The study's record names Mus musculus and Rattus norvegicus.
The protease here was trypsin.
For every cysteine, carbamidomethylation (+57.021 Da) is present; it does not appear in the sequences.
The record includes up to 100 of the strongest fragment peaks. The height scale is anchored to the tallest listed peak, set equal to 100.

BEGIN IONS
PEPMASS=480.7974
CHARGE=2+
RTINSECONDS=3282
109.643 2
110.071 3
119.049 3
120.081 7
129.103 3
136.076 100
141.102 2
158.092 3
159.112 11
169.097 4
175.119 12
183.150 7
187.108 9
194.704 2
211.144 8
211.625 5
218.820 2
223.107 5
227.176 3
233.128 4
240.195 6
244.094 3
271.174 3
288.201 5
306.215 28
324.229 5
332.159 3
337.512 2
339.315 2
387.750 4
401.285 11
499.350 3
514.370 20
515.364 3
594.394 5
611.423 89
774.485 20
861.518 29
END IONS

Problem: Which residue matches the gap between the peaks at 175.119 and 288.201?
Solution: The match is leucine or isoleucine (L/I): gap 113.082, residue mass 113.084.

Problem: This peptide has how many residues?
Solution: It has 8 residues.

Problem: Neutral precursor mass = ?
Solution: Applying (m/z − 1.00728) × 2 yields 959.580 Da.

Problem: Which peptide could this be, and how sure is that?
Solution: VSYPLLIR (confident)

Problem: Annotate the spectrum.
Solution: imm Y 136.076, y1-NH3 158.092, a2 159.112, b2-H2O 169.097, y1 175.119, internal-PL-CO 183.150, b2 187.108, internal-PL 211.144, internal-LL 227.176, y2-NH3 271.174, y2 288.201, y5²⁺ 306.215, internal-PLL 324.229, b3-H2O 332.159, y6²⁺ 387.750, y3 401.285, y4 514.370, y5-NH3 594.394, y5 611.423, y6 774.485, y7 861.518

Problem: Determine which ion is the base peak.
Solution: Peak at m/z 136.076, assigned imm Y: the immonium ion of tyrosine.

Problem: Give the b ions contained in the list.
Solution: b2.

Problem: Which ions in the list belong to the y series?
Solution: y1, y2, y3, y4, y5, y6 and y7.